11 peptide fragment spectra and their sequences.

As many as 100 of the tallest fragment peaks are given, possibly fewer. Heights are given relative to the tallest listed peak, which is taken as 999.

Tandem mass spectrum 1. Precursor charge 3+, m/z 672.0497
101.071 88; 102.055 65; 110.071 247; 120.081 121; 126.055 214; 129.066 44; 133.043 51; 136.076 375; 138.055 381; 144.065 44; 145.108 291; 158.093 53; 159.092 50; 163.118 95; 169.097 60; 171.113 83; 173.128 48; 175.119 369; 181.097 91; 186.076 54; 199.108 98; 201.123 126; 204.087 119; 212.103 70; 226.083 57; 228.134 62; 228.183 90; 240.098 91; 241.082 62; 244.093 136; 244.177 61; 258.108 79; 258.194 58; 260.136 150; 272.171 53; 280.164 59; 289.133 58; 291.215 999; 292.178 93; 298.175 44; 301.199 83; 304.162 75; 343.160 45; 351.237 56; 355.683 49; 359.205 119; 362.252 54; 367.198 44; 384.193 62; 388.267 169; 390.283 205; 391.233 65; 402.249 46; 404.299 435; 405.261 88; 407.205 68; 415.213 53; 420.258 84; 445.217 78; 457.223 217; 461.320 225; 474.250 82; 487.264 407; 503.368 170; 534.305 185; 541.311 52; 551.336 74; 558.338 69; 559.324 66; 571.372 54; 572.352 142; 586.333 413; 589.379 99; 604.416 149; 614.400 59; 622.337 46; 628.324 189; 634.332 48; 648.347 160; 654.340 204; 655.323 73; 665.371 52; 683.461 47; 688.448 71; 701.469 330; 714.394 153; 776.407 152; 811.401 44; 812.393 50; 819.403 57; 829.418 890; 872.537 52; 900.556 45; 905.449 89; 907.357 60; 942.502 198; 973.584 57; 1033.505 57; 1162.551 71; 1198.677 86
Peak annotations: 291.215 -> y1, 404.299 -> y2, 503.368 -> y3, 604.416 -> y4, 701.469 -> y5, 351.237 -> y5++, 872.537 -> y7, 973.584 -> y8, 244.177 -> b1, 359.205 -> b2, 487.264 -> b3, 586.333 -> b4, 714.394 -> b5, 829.418 -> b6, 942.502 -> b7, 683.461 -> y5-H2O, 811.401 -> b6-H2O, 812.393 -> b6-NH3, 558.338 -> a4, 280.164 -> internal-PTV-H2O, 298.175 -> internal-PTV, 343.160 -> internal-DQV, 101.071 -> imm Q, 145.108 -> tag ion
Best candidate: [iTRAQ4plex]-VDQVQDIVTGNPTVIK[iTRAQ4plex]
Est. probability: 99%
Theoretical neutral mass: 2013.1350 Da
Backbone bonds with an ion: 14 of 15
Protein match: Ras GTPase-activating-like protein IQGAP2 (Iqgap2, Q3UQ44)
Location: 951-966
Taxon: Mus musculus
Precursor neutral mass: 2013.127 Da

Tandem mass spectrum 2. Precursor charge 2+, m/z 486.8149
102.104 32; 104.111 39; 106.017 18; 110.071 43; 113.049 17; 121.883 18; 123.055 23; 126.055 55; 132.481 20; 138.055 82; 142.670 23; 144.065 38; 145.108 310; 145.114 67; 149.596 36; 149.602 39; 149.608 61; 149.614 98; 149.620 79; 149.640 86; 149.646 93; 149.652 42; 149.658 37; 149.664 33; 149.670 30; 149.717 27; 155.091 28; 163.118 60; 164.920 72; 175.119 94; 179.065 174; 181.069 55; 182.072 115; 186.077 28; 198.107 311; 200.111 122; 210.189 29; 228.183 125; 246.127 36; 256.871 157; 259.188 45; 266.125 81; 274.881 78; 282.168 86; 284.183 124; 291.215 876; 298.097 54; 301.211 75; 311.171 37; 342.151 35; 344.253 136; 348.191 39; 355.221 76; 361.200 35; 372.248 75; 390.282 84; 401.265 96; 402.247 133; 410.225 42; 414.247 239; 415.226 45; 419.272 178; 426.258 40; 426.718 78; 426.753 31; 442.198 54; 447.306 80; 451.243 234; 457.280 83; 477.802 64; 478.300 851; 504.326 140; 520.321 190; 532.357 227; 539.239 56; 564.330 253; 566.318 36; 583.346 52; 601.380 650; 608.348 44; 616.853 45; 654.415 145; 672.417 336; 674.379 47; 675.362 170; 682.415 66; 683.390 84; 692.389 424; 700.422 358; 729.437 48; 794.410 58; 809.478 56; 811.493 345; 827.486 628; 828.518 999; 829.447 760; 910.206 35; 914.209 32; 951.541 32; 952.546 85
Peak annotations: 291.215 -> y1, 390.282 -> y2, 447.306 -> y3, 504.326 -> y4, 601.380 -> y5, 672.417 -> y6, 301.211 -> b1, 372.248 -> b2, 583.346 -> b5, 682.415 -> b6, 355.221 -> b2-NH3, 566.318 -> b5-NH3, 344.253 -> a2, 654.415 -> a6, 478.300 -> precursor-NH3++, 311.171 -> internal-PGGV, 145.108 -> tag ion
Best candidate: [iTRAQ4plex]-RAPGGVK[iTRAQ4plex]
Est. probability: 99%
Theoretical neutral mass: 971.6120 Da
Backbone bonds with an ion: 6 of 6
Protein match: Myeloid leukemia factor 1 (Mlf1, Q9QWV4)
Location: 132-138
Taxon: Mus musculus
Precursor neutral mass: 971.615 Da

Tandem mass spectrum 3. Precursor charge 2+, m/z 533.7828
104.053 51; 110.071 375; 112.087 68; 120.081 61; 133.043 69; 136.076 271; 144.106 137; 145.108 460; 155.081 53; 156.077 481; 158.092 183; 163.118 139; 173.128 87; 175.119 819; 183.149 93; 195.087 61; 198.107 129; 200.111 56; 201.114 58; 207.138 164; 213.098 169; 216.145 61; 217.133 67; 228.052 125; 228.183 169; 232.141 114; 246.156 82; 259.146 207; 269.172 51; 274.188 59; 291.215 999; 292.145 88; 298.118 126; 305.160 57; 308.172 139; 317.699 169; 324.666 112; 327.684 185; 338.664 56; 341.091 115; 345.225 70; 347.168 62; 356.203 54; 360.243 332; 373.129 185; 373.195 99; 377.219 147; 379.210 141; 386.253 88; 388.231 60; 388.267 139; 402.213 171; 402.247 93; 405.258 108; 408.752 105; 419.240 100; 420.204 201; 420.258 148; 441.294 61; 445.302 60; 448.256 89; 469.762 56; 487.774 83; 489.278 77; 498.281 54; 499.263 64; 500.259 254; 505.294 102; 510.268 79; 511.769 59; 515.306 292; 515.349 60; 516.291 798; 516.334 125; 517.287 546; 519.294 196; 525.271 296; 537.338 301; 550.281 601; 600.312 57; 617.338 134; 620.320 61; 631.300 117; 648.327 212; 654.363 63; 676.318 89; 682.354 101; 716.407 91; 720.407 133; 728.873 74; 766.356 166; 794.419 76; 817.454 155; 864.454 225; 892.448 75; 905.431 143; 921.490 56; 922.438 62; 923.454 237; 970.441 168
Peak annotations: 175.119 -> y1, 419.240 -> y3, 550.281 -> y4, 766.356 -> y6, 517.287 -> b3, 648.327 -> b4, 324.666 -> b4++, 373.195 -> b5++, 892.448 -> b6, 158.092 -> y1-NH3, 305.160 -> y2-NH3, 402.213 -> y3-NH3, 500.259 -> b3-NH3, 631.300 -> b4-NH3, 864.454 -> a6, 525.271 -> precursor-NH3++, 104.053 -> imm M, 112.087 -> imm R-NH3, 120.081 -> imm F, 145.108 -> tag ion
Best candidate: [iTRAQ4plex]-RTDMPFR
Est. probability: 90%
Theoretical neutral mass: 1065.5511 Da
Backbone bonds with an ion: 5 of 6
Protein match: Alpha-N-acetylgalactosaminidase (Naga, Q9QWR8)
Location: 344-350
Taxon: Mus musculus
Precursor neutral mass: 1065.551 Da

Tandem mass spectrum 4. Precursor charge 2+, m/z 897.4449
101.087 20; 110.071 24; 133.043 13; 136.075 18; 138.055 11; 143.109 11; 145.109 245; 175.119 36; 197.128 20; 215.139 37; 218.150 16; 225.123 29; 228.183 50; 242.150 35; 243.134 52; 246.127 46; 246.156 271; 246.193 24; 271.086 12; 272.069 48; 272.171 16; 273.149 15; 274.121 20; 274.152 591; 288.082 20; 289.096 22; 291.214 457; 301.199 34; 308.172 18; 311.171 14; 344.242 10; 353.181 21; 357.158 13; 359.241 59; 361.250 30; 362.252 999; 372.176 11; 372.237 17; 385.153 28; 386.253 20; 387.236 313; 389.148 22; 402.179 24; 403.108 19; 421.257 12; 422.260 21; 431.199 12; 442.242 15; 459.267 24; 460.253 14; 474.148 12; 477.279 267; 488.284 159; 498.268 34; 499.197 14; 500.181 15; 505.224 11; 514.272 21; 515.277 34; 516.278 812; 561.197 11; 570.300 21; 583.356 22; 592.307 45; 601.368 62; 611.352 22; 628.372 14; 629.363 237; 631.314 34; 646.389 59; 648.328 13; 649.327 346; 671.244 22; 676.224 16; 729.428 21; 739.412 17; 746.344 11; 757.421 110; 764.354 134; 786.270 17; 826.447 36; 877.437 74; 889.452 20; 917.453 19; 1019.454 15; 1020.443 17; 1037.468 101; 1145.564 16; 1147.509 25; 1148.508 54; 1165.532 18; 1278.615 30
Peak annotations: 291.214 -> y1, 362.252 -> y2, 477.279 -> y3, 592.307 -> y4, 649.327 -> y5, 764.354 -> y6, 877.437 -> y7, 1037.468 -> y8, 1165.532 -> y9, 1278.615 -> y10, 274.152 -> b1, 387.236 -> b2, 516.278 -> b3, 629.363 -> b4, 757.421 -> b5, 917.453 -> b6, 1145.564 -> b8, 344.242 -> y2-H2O, 459.267 -> y3-H2O, 460.253 -> y3-NH3, 631.314 -> y5-H2O, 746.344 -> y6-H2O, 1019.454 -> y8-H2O, 1020.443 -> y8-NH3, 1147.509 -> y9-H2O, 1148.508 -> y9-NH3, 498.268 -> b3-H2O, 611.352 -> b4-H2O, 739.412 -> b5-H2O, 246.156 -> a1, 359.241 -> a2, 488.284 -> a3, 601.368 -> a4, 729.428 -> a5, 889.452 -> a6, 215.139 -> internal-LE-CO, 225.123 -> internal-LE-H2O, 242.150 -> internal-LQ, 243.134 -> internal-LE, 246.127 -> internal-C[Carbamidomethyl]L-CO, 274.121 -> internal-C[Carbamidomethyl]L, 288.082 -> internal-DGD, 289.096 -> internal-QC[Carbamidomethyl], 389.148 -> internal-C[Carbamidomethyl]LD, 402.179 -> internal-LQC[Carbamidomethyl], 403.108 -> internal-DGDD, 133.043 -> imm C(cam), 145.109 -> tag ion
Best candidate: [iTRAQ4plex]-ELELQC[Carbamidomethyl]LDGDDAK[iTRAQ4plex]
Est. probability: 99%
Theoretical neutral mass: 1792.8757 Da
Backbone bonds with an ion: 12 of 12
Protein match: Band 3 anion transport protein (Slc4a1, P04919)
Location: 898-910
Taxon: Mus musculus
Precursor neutral mass: 1792.875 Da

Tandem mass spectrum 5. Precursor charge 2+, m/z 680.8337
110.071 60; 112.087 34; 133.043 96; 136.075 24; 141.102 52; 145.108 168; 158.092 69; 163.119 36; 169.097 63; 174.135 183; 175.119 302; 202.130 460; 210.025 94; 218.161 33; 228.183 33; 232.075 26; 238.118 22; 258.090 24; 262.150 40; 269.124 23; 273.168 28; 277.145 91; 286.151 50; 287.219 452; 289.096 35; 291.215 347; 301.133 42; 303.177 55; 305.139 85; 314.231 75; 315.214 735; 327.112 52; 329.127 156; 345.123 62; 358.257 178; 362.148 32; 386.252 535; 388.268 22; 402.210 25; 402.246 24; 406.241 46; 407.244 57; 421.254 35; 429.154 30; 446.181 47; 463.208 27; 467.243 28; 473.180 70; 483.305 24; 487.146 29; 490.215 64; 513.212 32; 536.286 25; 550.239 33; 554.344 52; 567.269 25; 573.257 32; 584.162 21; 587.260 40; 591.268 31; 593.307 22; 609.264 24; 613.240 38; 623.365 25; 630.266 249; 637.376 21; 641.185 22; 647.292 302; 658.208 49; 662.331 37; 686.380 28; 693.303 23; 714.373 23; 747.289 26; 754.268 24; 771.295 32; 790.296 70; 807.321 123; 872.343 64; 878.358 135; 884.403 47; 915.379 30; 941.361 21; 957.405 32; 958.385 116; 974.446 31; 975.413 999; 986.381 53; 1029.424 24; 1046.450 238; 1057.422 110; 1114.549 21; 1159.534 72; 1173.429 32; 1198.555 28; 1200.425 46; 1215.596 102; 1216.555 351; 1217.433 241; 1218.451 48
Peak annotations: 175.119 -> y1, 303.177 -> y2, 463.208 -> y3, 550.239 -> y4, 647.292 -> y5, 807.321 -> y6, 878.358 -> y7, 975.413 -> y8, 1046.450 -> y9, 1159.534 -> y10, 202.130 -> b1, 315.214 -> b2, 386.252 -> b3, 483.305 -> b4, 554.344 -> b5, 714.373 -> b6, 158.092 -> y1-NH3, 286.151 -> y2-NH3, 446.181 -> y3-NH3, 630.266 -> y5-NH3, 790.296 -> y6-NH3, 957.405 -> y8-H2O, 958.385 -> y8-NH3, 1029.424 -> y9-NH3, 174.135 -> a1, 287.219 -> a2, 358.257 -> a3, 686.380 -> a6, 141.102 -> internal-AP-CO, 169.097 -> internal-AP, 232.075 -> internal-AC[Carbamidomethyl], 258.090 -> internal-C[Carbamidomethyl]P, 289.096 -> internal-C[Carbamidomethyl]Q, 327.112 -> internal-C[Carbamidomethyl]PS-H2O, 329.127 -> internal-PAC[Carbamidomethyl], 345.123 -> internal-C[Carbamidomethyl]PS, 473.180 -> internal-PSC[Carbamidomethyl]Q, 513.212 -> internal-PAC[Carbamidomethyl]PS, 112.087 -> imm R-NH3, 133.043 -> imm C(cam), 145.108 -> tag ion
Best candidate: [iTRAQ4plex]-GLAPAC[Carbamidomethyl]PSC[Carbamidomethyl]QR
Est. probability: 99%
Theoretical neutral mass: 1359.6509 Da
Backbone bonds with an ion: 10 of 10
Protein match: Testis-specific serine kinase substrate (Tsks, O54887)
Location: 476-486
Taxon: Mus musculus
Precursor neutral mass: 1359.653 Da

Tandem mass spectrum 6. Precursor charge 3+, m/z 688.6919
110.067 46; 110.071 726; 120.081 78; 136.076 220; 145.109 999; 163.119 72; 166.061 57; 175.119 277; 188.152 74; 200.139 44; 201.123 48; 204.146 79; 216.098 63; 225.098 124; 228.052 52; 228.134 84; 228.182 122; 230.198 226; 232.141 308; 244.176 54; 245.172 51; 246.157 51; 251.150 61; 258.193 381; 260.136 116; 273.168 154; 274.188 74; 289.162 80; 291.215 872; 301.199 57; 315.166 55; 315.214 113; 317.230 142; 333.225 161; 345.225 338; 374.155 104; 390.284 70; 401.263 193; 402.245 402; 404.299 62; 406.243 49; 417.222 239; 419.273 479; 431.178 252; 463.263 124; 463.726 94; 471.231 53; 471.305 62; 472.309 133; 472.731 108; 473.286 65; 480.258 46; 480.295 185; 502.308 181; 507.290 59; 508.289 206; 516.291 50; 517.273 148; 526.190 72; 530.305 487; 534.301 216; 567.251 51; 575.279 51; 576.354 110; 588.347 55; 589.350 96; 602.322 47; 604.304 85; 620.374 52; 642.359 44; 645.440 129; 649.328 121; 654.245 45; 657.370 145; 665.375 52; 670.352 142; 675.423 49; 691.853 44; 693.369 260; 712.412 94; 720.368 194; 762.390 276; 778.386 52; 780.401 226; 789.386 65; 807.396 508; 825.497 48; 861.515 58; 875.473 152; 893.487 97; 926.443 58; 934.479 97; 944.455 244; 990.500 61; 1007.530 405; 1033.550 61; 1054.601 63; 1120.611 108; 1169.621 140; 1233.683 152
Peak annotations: 291.215 -> y1, 419.273 -> y2, 534.301 -> y3, 649.328 -> y4, 720.368 -> y5, 807.396 -> y6, 944.455 -> y7, 472.731 -> y7++, 273.168 -> b1, 417.222 -> b3, 530.305 -> b4, 693.369 -> b5, 780.401 -> b6, 893.487 -> b7, 1007.530 -> b8, 1120.611 -> b9, 274.188 -> y1-NH3, 401.263 -> y2-H2O, 402.245 -> y2-NH3, 516.291 -> y3-H2O, 517.273 -> y3-NH3, 789.386 -> y6-H2O, 926.443 -> y7-H2O, 463.726 -> y7-H2O++, 762.390 -> b6-H2O, 875.473 -> b7-H2O, 990.500 -> b8-NH3, 245.172 -> a1, 502.308 -> a4, 665.375 -> a5, 200.139 -> internal-LN-CO, 201.123 -> internal-SL, 225.098 -> internal-HS, 228.134 -> internal-LN, 251.150 -> internal-IH, 315.166 -> internal-SLN, 110.071 -> imm H, 136.076 -> imm Y, 145.109 -> tag ion
Best candidate: [iTRAQ4plex]-QSGIYSLNIHSADDQK[iTRAQ4plex]
Est. probability: 99%
Theoretical neutral mass: 2063.0527 Da
Backbone bonds with an ion: 14 of 15
Protein match: Predicted gene 5893 (Gm5893, A0AAA9WW42)
Location: 115-130
Taxon: Mus musculus
Precursor neutral mass: 2063.054 Da

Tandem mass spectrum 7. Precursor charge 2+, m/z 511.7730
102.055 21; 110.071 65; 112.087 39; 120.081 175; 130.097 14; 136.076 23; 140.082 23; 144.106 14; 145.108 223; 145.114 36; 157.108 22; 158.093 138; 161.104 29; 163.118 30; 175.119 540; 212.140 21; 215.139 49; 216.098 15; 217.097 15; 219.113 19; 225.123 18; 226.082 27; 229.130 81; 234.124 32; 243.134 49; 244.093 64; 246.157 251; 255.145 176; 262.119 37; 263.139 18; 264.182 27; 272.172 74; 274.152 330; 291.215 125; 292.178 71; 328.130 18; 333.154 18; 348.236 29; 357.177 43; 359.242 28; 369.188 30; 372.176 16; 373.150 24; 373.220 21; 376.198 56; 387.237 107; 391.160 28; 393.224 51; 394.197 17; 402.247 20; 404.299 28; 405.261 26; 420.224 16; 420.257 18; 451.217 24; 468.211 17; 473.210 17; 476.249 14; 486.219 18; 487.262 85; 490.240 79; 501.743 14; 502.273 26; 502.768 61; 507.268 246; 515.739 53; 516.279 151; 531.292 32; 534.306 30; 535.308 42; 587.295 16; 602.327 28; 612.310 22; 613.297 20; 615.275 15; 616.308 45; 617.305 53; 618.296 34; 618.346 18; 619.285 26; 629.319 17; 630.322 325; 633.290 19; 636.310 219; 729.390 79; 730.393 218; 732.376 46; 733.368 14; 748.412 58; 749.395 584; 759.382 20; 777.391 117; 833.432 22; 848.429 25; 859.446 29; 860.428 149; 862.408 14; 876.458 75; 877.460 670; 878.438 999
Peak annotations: 175.119 -> y1, 246.157 -> y2, 393.224 -> y3, 507.268 -> y4, 636.310 -> y5, 749.395 -> y6, 274.152 -> b1, 387.237 -> b2, 516.279 -> b3, 630.322 -> b4, 777.391 -> b5, 848.429 -> b6, 157.108 -> y1-H2O, 158.093 -> y1-NH3, 229.130 -> y2-NH3, 376.198 -> y3-NH3, 490.240 -> y4-NH3, 618.296 -> y5-H2O, 619.285 -> y5-NH3, 612.310 -> b4-H2O, 613.297 -> b4-NH3, 759.382 -> b5-H2O, 359.242 -> a2, 602.327 -> a4, 502.768 -> precursor-H2O++, 215.139 -> internal-IE-CO, 216.098 -> internal-EN-CO, 219.113 -> internal-FA, 225.123 -> internal-IE-H2O, 226.082 -> internal-EN-H2O, 234.124 -> internal-NF-CO, 243.134 -> internal-IE, 244.093 -> internal-EN, 262.119 -> internal-NF, 333.154 -> internal-NFA, 357.177 -> internal-IEN, 373.150 -> internal-ENF-H2O, 391.160 -> internal-ENF, 102.055 -> imm E, 112.087 -> imm R-NH3, 120.081 -> imm F, 145.108 -> tag ion
Best candidate: [iTRAQ4plex]-EIENFAR
Est. probability: 99%
Theoretical neutral mass: 1021.5314 Da
Backbone bonds with an ion: 6 of 6
Protein match: Glutathione peroxidase 7 (Gpx7, Q99LJ6)
Location: 98-104
Taxon: Mus musculus
Precursor neutral mass: 1021.531 Da

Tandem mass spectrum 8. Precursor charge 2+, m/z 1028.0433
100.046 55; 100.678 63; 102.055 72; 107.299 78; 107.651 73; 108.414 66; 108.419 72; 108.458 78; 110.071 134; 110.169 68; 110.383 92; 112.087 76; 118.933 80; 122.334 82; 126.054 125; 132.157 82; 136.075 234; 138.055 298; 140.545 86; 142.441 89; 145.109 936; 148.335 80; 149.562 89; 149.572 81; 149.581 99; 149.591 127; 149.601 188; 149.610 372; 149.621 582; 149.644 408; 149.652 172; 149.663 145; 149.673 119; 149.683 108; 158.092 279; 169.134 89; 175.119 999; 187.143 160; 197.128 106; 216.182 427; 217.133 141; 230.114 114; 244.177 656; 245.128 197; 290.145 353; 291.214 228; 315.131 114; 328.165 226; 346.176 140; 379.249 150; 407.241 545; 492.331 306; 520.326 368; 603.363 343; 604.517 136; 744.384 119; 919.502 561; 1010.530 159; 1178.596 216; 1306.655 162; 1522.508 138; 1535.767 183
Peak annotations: 175.119 -> y1, 919.502 -> y8, 1178.596 -> y10, 1306.655 -> y11, 1535.767 -> y13, 244.177 -> b1, 407.241 -> b2, 520.326 -> b3, 158.092 -> y1-NH3, 603.363 -> b4-H2O, 216.182 -> a1, 379.249 -> a2, 492.331 -> a3, 169.134 -> internal-VP-CO, 197.128 -> internal-VP, 217.133 -> internal-PF-CO, 230.114 -> internal-TQ, 245.128 -> internal-PF, 328.165 -> internal-PFT-H2O, 346.176 -> internal-PFT, 112.087 -> imm R-NH3, 136.075 -> imm Y, 145.109 -> tag ion
Best candidate: [iTRAQ4plex]-VYLTQQC[Carbamidomethyl]VPFTISQAR
Est. probability: 90%
Theoretical neutral mass: 2054.0741 Da
Backbone bonds with an ion: 7 of 15
Protein match: Uncharacterized protein C2orf81 homolog (Q9DAQ4)
Location: 75-90
Taxon: Mus musculus
Precursor neutral mass: 2054.072 Da

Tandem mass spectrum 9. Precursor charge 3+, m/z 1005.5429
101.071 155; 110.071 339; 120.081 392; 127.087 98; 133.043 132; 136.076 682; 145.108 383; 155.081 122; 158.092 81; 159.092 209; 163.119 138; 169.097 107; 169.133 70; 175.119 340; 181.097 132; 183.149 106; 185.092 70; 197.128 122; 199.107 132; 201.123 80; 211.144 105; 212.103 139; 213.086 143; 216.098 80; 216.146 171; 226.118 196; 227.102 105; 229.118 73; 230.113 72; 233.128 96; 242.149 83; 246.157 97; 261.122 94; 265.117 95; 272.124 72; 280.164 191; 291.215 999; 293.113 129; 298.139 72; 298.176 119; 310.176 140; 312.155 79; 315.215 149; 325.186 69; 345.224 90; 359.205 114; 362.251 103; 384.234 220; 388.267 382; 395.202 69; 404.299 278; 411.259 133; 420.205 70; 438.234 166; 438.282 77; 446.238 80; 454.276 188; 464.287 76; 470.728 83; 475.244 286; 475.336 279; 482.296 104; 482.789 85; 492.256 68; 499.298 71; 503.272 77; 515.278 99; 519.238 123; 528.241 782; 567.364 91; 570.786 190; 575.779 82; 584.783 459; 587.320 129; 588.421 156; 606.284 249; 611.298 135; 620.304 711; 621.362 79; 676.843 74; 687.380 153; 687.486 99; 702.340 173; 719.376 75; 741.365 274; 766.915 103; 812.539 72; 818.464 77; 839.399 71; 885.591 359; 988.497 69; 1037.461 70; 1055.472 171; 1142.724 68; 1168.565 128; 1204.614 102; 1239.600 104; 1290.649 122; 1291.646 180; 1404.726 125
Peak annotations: 291.215 -> y1, 404.299 -> y2, 475.336 -> y3, 588.421 -> y4, 687.486 -> y5, 885.591 -> y7, 1142.724 -> y10, 359.205 -> b2, 587.320 -> b4, 702.340 -> b5, 839.399 -> b6, 420.205 -> b6++, 470.728 -> b7++, 1055.472 -> b8, 528.241 -> b8++, 1168.565 -> b9, 584.783 -> b9++, 1239.600 -> b10, 620.304 -> b10++, 676.843 -> b11++, 741.365 -> b12++, 454.276 -> b3-H2O, 1037.461 -> b8-H2O, 519.238 -> b8-H2O++, 575.779 -> b9-H2O++, 611.298 -> b10-H2O++, 169.133 -> internal-VP-CO, 181.097 -> internal-PT-H2O, 197.128 -> internal-VP, 199.107 -> internal-PT, 201.123 -> internal-TV, 229.118 -> internal-DI, 265.117 -> internal-EY-CO, 280.164 -> internal-VPT-H2O, 293.113 -> internal-EY, 298.176 -> internal-VPT, 411.259 -> internal-PTVL, 482.296 -> internal-PTVLA, 110.071 -> imm H, 136.076 -> imm Y, 145.108 -> tag ion
Best candidate: [iTRAQ4plex]-VDIDDHTDLAIEYEVSAVPTVLAIK[iTRAQ4plex]
Est. probability: 99%
Theoretical neutral mass: 3013.6103 Da
Backbone bonds with an ion: 17 of 24
Protein match: Thioredoxin, mitochondrial (Txn2, P97493)
Location: 116-140
Taxon: Mus musculus
Precursor neutral mass: 3013.607 Da

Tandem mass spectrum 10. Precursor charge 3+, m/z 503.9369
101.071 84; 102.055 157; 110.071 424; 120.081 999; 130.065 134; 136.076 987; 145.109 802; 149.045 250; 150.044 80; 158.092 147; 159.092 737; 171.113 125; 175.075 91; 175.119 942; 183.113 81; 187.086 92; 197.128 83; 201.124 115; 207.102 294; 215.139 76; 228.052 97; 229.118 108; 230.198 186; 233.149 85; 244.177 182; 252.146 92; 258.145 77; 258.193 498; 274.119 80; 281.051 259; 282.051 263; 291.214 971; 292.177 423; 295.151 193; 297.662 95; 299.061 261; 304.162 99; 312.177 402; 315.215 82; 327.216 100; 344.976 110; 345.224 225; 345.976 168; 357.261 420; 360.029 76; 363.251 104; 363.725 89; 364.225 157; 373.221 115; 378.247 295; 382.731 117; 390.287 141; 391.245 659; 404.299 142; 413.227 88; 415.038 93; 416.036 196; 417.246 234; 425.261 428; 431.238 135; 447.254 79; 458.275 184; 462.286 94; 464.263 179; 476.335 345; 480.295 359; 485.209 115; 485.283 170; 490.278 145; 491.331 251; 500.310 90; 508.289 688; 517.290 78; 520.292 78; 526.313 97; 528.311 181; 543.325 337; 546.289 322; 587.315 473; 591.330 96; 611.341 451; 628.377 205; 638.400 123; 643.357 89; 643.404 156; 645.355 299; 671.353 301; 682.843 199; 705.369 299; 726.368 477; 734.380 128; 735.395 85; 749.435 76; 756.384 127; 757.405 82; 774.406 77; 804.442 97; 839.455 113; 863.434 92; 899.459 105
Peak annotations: 175.119 -> y1, 312.177 -> y2, 425.261 -> y3, 611.341 -> y4, 726.368 -> y5, 839.455 -> y6, 244.177 -> b1, 345.224 -> b2, 508.289 -> b3, 671.353 -> b4, 899.459 -> b6, 158.092 -> y1-NH3, 295.151 -> y2-NH3, 297.662 -> y4-NH3++, 327.216 -> b2-H2O, 490.278 -> b3-H2O, 480.295 -> a3, 643.357 -> a4, 110.071 -> imm H, 136.076 -> imm Y, 159.092 -> imm W, 145.109 -> tag ion
Best candidate: [iTRAQ4plex]-VTYYLDWIHR
Est. probability: 99%
Theoretical neutral mass: 1508.7898 Da
Backbone bonds with an ion: 9 of 9
Precursor neutral mass: 1508.789 Da

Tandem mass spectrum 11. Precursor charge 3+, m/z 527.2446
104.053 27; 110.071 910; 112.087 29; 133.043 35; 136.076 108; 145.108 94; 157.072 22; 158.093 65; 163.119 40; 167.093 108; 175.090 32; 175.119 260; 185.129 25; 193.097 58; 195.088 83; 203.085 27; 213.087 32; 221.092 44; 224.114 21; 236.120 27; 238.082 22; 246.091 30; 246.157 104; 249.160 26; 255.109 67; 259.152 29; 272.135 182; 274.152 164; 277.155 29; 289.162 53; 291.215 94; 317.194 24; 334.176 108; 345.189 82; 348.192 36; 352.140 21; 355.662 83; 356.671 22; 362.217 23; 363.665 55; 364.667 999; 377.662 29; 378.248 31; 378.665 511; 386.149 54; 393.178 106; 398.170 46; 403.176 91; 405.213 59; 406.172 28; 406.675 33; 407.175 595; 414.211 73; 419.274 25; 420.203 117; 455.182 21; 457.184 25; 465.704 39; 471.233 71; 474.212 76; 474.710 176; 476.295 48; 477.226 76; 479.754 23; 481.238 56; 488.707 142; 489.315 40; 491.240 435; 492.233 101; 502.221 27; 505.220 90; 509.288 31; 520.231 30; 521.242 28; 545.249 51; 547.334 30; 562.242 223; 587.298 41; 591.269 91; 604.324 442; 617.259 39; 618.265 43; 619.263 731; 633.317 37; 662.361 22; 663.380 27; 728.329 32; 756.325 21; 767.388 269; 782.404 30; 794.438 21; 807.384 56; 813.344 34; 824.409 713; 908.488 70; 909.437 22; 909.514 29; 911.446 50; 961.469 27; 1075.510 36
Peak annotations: 175.119 -> y1, 289.162 -> y2, 420.203 -> y3, 491.240 -> y4, 604.324 -> y5, 767.388 -> y6, 824.409 -> y7, 961.469 -> y8, 481.238 -> y8++, 1075.510 -> y10, 274.152 -> b1, 345.189 -> b2, 505.220 -> b3, 562.242 -> b4, 619.263 -> b5, 756.325 -> b6, 378.665 -> b6++, 813.344 -> b7, 407.175 -> b7++, 488.707 -> b8++, 545.249 -> b9++, 158.093 -> y1-NH3, 272.135 -> y2-NH3, 403.176 -> y3-NH3, 474.212 -> y4-NH3, 587.298 -> y5-NH3, 807.384 -> y7-NH3, 398.170 -> b7-H2O++, 246.157 -> a1, 317.194 -> a2, 477.226 -> a3, 591.269 -> a5, 728.329 -> a6, 521.242 -> precursor-H2O+++, 167.093 -> internal-GH-CO, 175.090 -> internal-AM-CO, 185.129 -> internal-LA, 193.097 -> internal-GY-CO, 195.088 -> internal-GH, 203.085 -> internal-AM, 221.092 -> internal-GY, 246.091 -> internal-MN, 249.160 -> internal-YL-CO, 277.155 -> internal-YL, 334.176 -> internal-GYL, 348.192 -> internal-YLA, 405.213 -> internal-GYLA, 471.233 -> internal-HGYL, 104.053 -> imm M, 110.071 -> imm H, 112.087 -> imm R-NH3, 133.043 -> imm C(cam), 136.076 -> imm Y, 145.108 -> tag ion
Best candidate: [iTRAQ4plex]-EAC[Carbamidomethyl]GGHGYLAMNR
Est. probability: 99%
Theoretical neutral mass: 1578.7153 Da
Backbone bonds with an ion: 12 of 12
Protein match: Peroxisomal acyl-coenzyme A oxidase 3 (Acox3, Q9EPL9)
Location: 424-436
Taxon: Mus musculus
Precursor neutral mass: 1578.712 Da

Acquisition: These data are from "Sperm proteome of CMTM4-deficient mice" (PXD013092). Sample origin: Mus musculus. Recorded for this sample: material: sperm; itraq mix: Cmtm4 knockout and wild type. Proteolytic enzyme: trypsin. Acquisition was done on Q Exactive.